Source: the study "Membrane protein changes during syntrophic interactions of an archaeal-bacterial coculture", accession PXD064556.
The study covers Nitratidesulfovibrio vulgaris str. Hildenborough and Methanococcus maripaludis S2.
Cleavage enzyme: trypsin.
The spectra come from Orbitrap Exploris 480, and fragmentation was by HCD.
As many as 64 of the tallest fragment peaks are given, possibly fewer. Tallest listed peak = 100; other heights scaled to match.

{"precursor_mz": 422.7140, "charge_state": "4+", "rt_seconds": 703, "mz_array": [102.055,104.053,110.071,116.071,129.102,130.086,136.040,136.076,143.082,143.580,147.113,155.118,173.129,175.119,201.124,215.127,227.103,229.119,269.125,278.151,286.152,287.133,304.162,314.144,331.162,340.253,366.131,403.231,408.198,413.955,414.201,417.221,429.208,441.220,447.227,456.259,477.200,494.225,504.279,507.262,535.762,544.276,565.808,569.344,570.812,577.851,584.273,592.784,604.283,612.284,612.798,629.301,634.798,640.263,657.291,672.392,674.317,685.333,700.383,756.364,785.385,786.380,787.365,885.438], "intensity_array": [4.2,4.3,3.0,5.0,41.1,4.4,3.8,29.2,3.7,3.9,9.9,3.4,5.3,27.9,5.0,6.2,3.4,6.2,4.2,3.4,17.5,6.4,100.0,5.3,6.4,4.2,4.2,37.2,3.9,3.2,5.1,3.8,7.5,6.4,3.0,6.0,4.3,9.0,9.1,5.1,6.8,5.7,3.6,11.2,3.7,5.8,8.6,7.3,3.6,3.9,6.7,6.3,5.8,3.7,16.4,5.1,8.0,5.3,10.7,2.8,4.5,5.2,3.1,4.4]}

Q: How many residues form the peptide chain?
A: Its length is 14 residues.

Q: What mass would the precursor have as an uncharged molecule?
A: With 1.00728 as the proton mass, (m/z − 1.00728) × 4 = 1686.827 Da.

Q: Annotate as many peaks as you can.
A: [(175.119, "y1+"), (304.162, "y2+"), (403.231, "y3+"), (504.279, "y4+"), (331.162, "b3+"), (494.225, "b4+"), (657.291, "b5+"), (785.385, "b6+"), (535.762, "b9++"), (592.784, "b10++"), (429.208, "b11+++"), (286.152, "y2-H2O+"), (287.133, "y2-NH3+"), (143.580, "y2-H2O++"), (786.380, "y7-H2O+"), (787.365, "y7-NH3+"), (885.438, "y8-H2O+"), (477.200, "b4-NH3+"), (640.263, "b5-NH3+"), (584.273, "b10-NH3++"), (634.798, "b11-NH3++"), (173.129, "TV-CO internal"), (201.124, "TV internal"), (229.119, "VE internal"), (366.131, "SDY internal"), (102.055, "imm. E"), (136.076, "imm. Y")]

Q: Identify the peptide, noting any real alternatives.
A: KSDYYKVEGNTVER
Assignment confidence: secure
Lower-ranked matches: nothing close

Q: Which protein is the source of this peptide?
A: Small ribosomal subunit protein eS31 (rps27ae, Q6M029, Methanococcus maripaludis), residues 13 to 26.